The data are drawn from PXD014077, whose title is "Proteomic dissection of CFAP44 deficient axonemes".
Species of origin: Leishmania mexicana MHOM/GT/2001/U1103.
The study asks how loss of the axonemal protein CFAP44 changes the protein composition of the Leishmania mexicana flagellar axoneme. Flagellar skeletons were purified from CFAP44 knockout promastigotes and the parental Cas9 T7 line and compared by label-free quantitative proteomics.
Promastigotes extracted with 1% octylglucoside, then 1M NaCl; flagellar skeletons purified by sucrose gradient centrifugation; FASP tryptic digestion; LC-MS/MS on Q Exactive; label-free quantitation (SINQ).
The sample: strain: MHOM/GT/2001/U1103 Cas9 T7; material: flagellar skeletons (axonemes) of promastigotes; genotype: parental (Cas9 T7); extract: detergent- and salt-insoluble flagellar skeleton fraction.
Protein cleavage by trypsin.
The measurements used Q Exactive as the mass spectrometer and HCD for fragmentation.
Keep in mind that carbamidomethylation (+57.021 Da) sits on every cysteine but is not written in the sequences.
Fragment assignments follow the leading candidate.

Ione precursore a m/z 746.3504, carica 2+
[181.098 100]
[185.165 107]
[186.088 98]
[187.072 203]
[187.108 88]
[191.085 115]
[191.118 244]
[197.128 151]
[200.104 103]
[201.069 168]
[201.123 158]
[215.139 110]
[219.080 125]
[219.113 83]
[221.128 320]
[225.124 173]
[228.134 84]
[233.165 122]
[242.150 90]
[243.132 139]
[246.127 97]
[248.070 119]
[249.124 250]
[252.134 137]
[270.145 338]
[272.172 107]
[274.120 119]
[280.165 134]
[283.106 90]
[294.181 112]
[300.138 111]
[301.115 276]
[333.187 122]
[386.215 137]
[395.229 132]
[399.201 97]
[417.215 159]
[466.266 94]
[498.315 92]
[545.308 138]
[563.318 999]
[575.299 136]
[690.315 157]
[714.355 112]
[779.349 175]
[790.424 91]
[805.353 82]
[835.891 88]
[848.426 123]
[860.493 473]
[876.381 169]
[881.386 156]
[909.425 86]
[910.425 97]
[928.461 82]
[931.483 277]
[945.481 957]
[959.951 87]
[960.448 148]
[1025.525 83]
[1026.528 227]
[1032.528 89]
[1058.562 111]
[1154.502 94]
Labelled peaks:
ion	m/z
y3	333.187
y7	848.426
y8	945.481
y9	1058.562
b2	187.072
y8-NH3	928.461
Plausible peptides: {"DASCLPCLLEASR": 0.90}
Share of listed intensity explained: 15%; Source protein: Uncharacterized protein (LMXM_36_5250, E9ATV9); Protein positions: 2695-2707; Observed mass: 1490.686 Da